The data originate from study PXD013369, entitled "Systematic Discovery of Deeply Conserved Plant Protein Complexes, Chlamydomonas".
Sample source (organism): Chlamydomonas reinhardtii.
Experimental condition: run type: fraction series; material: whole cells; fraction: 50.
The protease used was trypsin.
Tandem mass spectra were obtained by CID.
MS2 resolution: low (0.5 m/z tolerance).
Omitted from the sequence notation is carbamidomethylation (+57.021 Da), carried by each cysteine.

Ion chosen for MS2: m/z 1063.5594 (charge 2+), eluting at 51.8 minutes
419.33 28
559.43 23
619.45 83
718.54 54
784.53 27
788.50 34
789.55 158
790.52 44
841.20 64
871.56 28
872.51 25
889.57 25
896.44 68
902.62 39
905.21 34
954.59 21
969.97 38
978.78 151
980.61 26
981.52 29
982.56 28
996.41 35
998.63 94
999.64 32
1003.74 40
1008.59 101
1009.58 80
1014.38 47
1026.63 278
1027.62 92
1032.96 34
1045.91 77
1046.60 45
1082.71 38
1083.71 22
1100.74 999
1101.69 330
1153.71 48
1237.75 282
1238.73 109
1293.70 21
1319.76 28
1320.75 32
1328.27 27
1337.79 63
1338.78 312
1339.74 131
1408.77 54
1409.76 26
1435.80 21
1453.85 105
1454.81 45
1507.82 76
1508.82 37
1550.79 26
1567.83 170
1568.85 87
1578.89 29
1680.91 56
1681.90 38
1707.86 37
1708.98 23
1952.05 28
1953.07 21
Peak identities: 419.33: y3 +LMR | 619.45: y5 +AE | 718.54: y6 +V | 789.55: y7 +A | 902.62: y8 +I | 1003.74: y9 +T | 1100.74: y10 +P | 1237.75: y11 +H | 1338.78: y12 +T | 1453.85: y13 +D | 1567.83: y14 +N | 784.53: y14²⁺ | 1680.91: y15 +L | 841.20: y15²⁺ | 905.21: y16²⁺ +Q | 978.78: y17²⁺ +F | 559.43: b5 | 788.50: b7 +ND | 889.57: b8 +T | 1026.63: b9 +H | 1337.79: b12 +PTI | 1408.77: b13 +A | 1507.82: b14 +V | 1578.89: b15 +A | 1707.86: b16 +E | 1952.05: b18 +LM | 1082.71: y10-H2O | 1435.80: y13-H2O | 871.56: b8-H2O | 1008.59: b9-H2O | 1319.76: b12-H2O | 998.63: a9 | 790.52: y7+i | 1027.62: b9+i | 1101.69: y10+i | 1238.73: y11+i | 1339.74: y12+i | 1409.76: b13+i | 1454.81: y13+i | 1508.82: b14+i | 1568.85: y14+i | 1681.90: y15+i | 1708.98: b16+i | 1953.07: b18+i
Candidate peptides:
  VAFQLNDTHPTIAVAELMR (very high, 99%)
Mods: none | Precursor mass error: +2.5 ppm | Explained intensity: 86% | Bond coverage: 16 of 18 | Order not fixed by the main ion series: V1-A2, L17-M18